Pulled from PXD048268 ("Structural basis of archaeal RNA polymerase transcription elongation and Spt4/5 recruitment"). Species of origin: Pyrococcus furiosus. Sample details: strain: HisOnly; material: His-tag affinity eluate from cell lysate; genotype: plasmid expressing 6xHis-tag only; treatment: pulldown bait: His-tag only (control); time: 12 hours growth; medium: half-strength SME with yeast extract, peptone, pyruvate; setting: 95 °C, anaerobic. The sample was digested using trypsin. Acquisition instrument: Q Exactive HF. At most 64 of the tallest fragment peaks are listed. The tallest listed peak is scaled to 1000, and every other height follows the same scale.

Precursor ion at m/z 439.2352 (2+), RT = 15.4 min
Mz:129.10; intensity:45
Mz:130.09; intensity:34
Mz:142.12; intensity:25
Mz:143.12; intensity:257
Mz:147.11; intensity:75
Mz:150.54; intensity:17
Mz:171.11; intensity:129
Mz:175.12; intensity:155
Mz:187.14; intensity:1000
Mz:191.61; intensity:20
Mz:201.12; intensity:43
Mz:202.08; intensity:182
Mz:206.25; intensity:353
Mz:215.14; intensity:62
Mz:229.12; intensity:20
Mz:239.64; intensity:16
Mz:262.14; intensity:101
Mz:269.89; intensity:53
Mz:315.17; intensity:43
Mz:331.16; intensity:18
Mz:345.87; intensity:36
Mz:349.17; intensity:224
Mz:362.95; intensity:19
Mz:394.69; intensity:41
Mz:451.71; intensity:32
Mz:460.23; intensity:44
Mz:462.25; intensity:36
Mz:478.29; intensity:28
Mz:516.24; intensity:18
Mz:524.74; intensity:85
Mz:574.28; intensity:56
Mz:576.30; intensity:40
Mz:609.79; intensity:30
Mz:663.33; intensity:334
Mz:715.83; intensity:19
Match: TISNISDK (0.99)
Theoretical neutral mass: 876.4553 Da
Matched intensity: 61%
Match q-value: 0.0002
Protein match: TIGR00153 family protein (PFDSM3638_05130, A0A5C0XS67)
Protein positions: 201-208
Species: Pyrococcus furiosus
Stretches of unproven order: T1-I2
Peak identities:
Mz:129.10; intensity:45; ann:y1-H2O
Mz:130.09; intensity:34; ann:y1-NH3
Mz:142.12; intensity:25; ann:none
Mz:143.12; intensity:257; ann:none
Mz:147.11; intensity:75; ann:y1
Mz:150.54; intensity:17; ann:none
Mz:171.11; intensity:129; ann:none
Mz:175.12; intensity:155; ann:none
Mz:187.14; intensity:1000; ann:a2
Mz:191.61; intensity:20; ann:none
Mz:201.12; intensity:43; ann:int(IS)
Mz:202.08; intensity:182; ann:int(SN)
Mz:206.25; intensity:353; ann:none
Mz:215.14; intensity:62; ann:b2
Mz:229.12; intensity:20; ann:none
Mz:239.64; intensity:16; ann:none
Mz:262.14; intensity:101; ann:y2
Mz:269.89; intensity:53; ann:none
Mz:315.17; intensity:43; ann:int(ISN)
Mz:331.16; intensity:18; ann:y3-H2O
Mz:345.87; intensity:36; ann:none
Mz:349.17; intensity:224; ann:y3
Mz:362.95; intensity:19; ann:none
Mz:394.69; intensity:41; ann:none
Mz:451.71; intensity:32; ann:none
Mz:460.23; intensity:44; ann:none
Mz:462.25; intensity:36; ann:y4
Mz:478.29; intensity:28; ann:none
Mz:516.24; intensity:18; ann:none
Mz:524.74; intensity:85; ann:none
Mz:574.28; intensity:56; ann:none
Mz:576.30; intensity:40; ann:y5
Mz:609.79; intensity:30; ann:none
Mz:663.33; intensity:334; ann:y6
Mz:715.83; intensity:19; ann:none